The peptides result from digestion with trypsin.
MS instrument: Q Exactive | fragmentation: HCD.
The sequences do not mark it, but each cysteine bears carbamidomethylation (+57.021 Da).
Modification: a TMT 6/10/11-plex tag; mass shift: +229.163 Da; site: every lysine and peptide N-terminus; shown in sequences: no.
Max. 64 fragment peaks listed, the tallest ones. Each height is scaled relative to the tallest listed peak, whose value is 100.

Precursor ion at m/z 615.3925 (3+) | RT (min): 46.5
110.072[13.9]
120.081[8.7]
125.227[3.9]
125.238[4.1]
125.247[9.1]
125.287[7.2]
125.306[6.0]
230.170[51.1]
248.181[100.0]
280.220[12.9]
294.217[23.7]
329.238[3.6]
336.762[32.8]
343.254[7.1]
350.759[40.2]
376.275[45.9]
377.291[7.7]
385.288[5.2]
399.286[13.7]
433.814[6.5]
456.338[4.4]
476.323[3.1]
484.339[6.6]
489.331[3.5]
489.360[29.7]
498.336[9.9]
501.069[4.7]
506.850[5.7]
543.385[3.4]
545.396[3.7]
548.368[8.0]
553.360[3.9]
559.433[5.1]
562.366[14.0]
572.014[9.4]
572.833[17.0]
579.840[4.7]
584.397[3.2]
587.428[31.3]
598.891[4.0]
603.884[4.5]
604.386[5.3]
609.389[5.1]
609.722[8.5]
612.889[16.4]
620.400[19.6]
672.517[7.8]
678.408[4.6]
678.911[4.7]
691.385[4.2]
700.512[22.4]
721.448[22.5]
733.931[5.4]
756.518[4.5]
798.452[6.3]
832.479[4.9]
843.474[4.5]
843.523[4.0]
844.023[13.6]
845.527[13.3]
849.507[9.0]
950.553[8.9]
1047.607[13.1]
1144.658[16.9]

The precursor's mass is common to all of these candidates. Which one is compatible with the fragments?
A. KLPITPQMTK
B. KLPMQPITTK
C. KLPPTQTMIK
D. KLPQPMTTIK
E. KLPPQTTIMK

Pick C, KLPPTQTMIK. For the b and y ions, the match counts are 9 for A, 9 for B, 18 for C, 11 for D and 14 for E.

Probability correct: 0.99
Annotation: y1 (376.275) | y2 (489.360) | y3 (620.400) | y4 (721.448) | y5 (849.507) | y6 (950.553) | y7 (1047.607) | y8 (1144.658) | y8²⁺ (572.833) | b1 (587.428) | b1²⁺ (294.217) | b2 (700.512) | b2²⁺ (350.759) | b3²⁺ (399.286) | b5²⁺ (498.336) | b6²⁺ (562.366) | b7²⁺ (612.889) | b8²⁺ (678.408) | y5-NH3 (832.479) | b5-H2O²⁺ (489.331) | b6-H2O²⁺ (553.360) | b7-H2O²⁺ (603.884) | a1 (559.433) | a2 (672.517) | prec-H2O³⁺ (609.389) | prec-NH3³⁺ (609.722) | intact tag (230.170) | b7-H2O²⁺ isotope (604.386) | b8²⁺ isotope (678.911)